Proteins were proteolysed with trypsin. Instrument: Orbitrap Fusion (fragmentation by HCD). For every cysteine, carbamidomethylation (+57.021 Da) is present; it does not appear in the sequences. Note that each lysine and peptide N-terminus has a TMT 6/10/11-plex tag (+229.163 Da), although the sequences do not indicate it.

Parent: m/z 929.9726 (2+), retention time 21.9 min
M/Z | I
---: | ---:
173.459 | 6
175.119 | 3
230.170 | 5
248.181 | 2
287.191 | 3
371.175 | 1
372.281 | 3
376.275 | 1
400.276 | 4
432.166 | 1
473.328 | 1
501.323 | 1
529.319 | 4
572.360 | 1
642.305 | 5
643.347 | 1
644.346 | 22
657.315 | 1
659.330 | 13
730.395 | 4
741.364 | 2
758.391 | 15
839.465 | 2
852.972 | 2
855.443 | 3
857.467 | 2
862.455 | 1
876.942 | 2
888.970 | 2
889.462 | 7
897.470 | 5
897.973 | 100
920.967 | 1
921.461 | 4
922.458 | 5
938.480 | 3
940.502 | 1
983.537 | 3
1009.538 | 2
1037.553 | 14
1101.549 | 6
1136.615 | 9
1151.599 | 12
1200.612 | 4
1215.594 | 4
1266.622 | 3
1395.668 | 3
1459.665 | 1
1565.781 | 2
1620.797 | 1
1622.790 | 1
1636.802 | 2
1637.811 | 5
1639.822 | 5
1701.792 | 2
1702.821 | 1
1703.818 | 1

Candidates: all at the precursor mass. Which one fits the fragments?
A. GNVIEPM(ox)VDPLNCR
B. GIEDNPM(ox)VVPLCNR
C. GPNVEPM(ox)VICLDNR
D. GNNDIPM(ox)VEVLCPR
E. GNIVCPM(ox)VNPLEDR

Answer: B
Series b and y, matched ions: 4 for A, 13 for B, 3 for C, 4 for D and 2 for E.

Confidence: 0.99
Peak labels: precursor-CH4SO^2 897.973; b4 644.346; b5 758.391; y9-CH4SO 1037.553; y5 659.330; y10-CH4SO 1151.599; b9-CH4SO 1136.615; b8 1101.549; y5-NH3 642.305; cleaved tag 230.170; a5 730.395; b9 1200.612; b3 529.319; y10 1215.594; precursor-NH3^2 921.461; b2 400.276; y1 175.119; y12-CH4SO 1395.668; a2 372.281; b7-CH4SO 938.480; b6 855.443; y11-CH4SO 1266.622; b1 287.191; y7 857.467; b5-NH3 741.364; a3 501.323; precursor-H2O^2 920.967; y12 1459.665; y3-NH3 432.166; y8-CH4SO 940.502; internal PLC 371.175